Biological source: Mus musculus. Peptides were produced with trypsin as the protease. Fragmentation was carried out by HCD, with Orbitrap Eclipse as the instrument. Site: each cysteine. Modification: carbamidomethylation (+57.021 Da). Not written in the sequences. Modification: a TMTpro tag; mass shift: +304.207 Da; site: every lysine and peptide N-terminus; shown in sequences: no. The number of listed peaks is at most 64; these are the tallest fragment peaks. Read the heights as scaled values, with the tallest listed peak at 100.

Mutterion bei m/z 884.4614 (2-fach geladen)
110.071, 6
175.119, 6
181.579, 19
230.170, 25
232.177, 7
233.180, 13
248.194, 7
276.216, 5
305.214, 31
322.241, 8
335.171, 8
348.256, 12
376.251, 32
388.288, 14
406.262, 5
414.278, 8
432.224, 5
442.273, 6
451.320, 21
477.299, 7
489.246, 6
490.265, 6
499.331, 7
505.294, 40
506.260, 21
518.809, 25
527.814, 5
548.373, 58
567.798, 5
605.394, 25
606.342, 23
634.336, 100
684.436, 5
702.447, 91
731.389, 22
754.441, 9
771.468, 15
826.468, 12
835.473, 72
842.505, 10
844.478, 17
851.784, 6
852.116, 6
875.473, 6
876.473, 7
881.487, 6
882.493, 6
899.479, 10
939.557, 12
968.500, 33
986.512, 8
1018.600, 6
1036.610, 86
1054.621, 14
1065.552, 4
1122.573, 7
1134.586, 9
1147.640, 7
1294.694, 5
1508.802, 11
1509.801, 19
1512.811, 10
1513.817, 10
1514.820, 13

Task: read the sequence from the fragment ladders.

The precursor sits at m/z 884.4614 with charge 2+, so the neutral mass is 1766.908 Da.

Reading from the C-terminal end, the y series starts at water plus a proton (19.018):
y1 451.320: +432.302 = K(+304.21)
y2 548.373: +97.053 = P
y3 605.394: +57.021 = G
y4 702.447: +97.053 = P
y(n) 1134.586: +432.139 = an open gap
Intact peptide (MH+) less the final y ion: 633.33 = an open gap

b ladder from the N-terminus, baseline proton = 1.007:
b1 376.251: +375.244 = A with the terminal +304.21
b2 505.294: +129.043 = E
b3 634.336: +129.042 = E
b4 731.389: +97.053 = P
b6 899.479: +168.090 = a gap that may be A + P (this step gives no order)

From b 899.479, y 702.447 and the neutral mass: 167.00 = S(+79.97)

Result: AEEP<168.090>S(+79.97)PGPK, incomplete where a mass is shown.

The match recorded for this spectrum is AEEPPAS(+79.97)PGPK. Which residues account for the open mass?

168.090 = PA (calculated 168.090)
Peptide mass: 1766.910 Da (calculated).

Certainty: 0.99
Fragment annotation: intact tag (305.214) | a1 (348.256) | b1 (376.251) | y1 (451.320) | a2 (477.299) | b2 (505.294) | y8-H3PO4++ (518.809) | y2 (548.373) | y8++ (567.798) | y3 (605.394) | a3 (606.342) | b3 (634.336) | y4-H2O (684.436) | y4 (702.447) | b4 (731.389) | y5-H3PO4 (771.468) | p-H3PO4++ (835.473) | y6-H3PO4 (842.505) | b6 (899.479) | y7-H3PO4 (939.557) | b7-H3PO4 (968.500) | y8-H3PO4 (1036.610) | b8-H3PO4 (1065.552) | b9-H3PO4 (1122.573) | y8 (1134.586) | y10-H3PO4 (1294.694)